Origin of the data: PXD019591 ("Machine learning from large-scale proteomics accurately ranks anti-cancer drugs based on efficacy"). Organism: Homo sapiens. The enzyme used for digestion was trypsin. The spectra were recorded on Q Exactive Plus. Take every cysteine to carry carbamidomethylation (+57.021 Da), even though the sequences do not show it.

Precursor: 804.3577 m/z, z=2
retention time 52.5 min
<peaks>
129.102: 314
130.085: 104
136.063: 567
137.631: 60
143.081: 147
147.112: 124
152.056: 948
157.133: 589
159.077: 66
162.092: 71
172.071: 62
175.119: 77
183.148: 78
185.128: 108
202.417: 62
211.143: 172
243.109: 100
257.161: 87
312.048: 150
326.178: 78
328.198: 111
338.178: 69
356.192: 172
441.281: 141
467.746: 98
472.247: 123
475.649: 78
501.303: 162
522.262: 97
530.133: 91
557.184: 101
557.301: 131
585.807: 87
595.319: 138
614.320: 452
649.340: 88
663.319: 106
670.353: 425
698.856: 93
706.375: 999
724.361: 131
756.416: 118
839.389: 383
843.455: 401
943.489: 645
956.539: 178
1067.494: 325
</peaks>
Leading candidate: AIGGGLS[Phospho]S[Phospho]VGGGSSTIK
Estimated confidence: 90%
Modified residues: phosphorylation on S7 and phosphorylation on S8
Chemical formula: C60H108N18O29P2
Calculated mass: 1606.7005 Da
Bond coverage: 4 of 16
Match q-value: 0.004
Precursor neutral mass: 1606.701 Da
Ions assigned: 147.112 -> y1 +K, 706.375 -> y8, 185.128 -> b2 +AI, 356.192 -> b5 +GGG, 129.102 -> y1-H2O, 130.085 -> y1-NH3, 338.178 -> b5-H2O, 157.133 -> a2, 328.198 -> a5, 172.071 -> int. GGG